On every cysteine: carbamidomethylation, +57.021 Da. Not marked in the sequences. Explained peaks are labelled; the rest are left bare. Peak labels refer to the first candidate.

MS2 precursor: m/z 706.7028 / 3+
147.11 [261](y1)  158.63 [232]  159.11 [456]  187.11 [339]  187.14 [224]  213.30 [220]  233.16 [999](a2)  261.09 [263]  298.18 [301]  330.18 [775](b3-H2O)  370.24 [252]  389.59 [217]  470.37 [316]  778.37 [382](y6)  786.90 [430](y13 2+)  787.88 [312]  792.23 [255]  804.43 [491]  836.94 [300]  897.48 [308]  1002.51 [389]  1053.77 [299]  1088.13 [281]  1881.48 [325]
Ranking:
* FLSVVQEGRPNLQM(ox)DQIK [0.60]
Precursor neutral mass: 2117.087 Da

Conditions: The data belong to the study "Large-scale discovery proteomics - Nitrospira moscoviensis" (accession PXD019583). The specimen is from Nitrospira moscoviensis. Conditions of this sample: run type: fraction series; strain: M-1; genome: NZ_CP011801.1; material: cells; medium: NOB mineral salts medium with nitrite; setting: membrane bioreactor, steady state; extract: soluble protein fraction, high pH reversed-phase fractionated; fraction: high pH fraction 7. Digestion enzyme: trypsin. For these measurements the instrument was Q Exactive.